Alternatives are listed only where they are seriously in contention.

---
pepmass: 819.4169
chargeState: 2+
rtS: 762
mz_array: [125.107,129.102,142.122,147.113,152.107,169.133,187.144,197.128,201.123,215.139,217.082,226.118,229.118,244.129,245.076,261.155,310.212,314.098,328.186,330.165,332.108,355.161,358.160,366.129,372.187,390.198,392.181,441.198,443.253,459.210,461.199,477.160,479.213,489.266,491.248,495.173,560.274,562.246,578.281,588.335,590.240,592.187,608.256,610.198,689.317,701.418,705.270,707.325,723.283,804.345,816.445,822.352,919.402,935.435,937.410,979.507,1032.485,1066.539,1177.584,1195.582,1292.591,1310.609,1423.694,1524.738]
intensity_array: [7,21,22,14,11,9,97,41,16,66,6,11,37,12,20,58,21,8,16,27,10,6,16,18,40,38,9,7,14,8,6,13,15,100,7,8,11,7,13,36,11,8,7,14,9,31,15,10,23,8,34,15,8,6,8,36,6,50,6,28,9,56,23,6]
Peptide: LTLDESYDLVVENK [99%]
PTMs: none
Elemental formula: C72H116N16O27
Theoretical neutral mass: 1636.8196 Da
Precursor mass error: -0.2 ppm
Bond coverage: 13 of 13
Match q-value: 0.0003
Order not fixed by the main ion series: none
Assigned peaks:
129.102: y1-H2O
147.113: y1
187.144: a2
197.128: b2-H2O
201.123: LD-CO internal
215.139: b2
217.082: ES internal
229.118: LD internal
244.129: y2-NH3
245.076: DE internal
261.155: y2
310.212: b3-H2O
314.098: DES-H2O internal
328.186: DLV internal
330.165: TLD internal
332.108: DES internal
358.160: LDE internal
366.129: SYD internal
372.187: y3-H2O
390.198: y3
392.181: YDL internal
443.253: b4
459.210: TLDE internal
479.213: SYDL internal
489.266: y4
491.248: YDLV internal
495.173: DESY internal
588.335: y5
701.418: y6
816.445: y7
919.402: b8-H2O
937.410: b8
979.507: y8
1032.485: b9-H2O
1066.539: y9
1195.582: y10
1292.591: y11-H2O
1310.609: y11
1423.694: y12
1524.738: y13

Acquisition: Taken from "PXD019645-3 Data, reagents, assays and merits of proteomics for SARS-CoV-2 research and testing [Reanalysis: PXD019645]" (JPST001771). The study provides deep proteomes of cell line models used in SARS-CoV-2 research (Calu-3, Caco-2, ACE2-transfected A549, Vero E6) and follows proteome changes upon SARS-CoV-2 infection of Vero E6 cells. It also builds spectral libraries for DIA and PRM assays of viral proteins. The sample: material: cells. Digested with trypsin. Instrument = Orbitrap Fusion Lumos.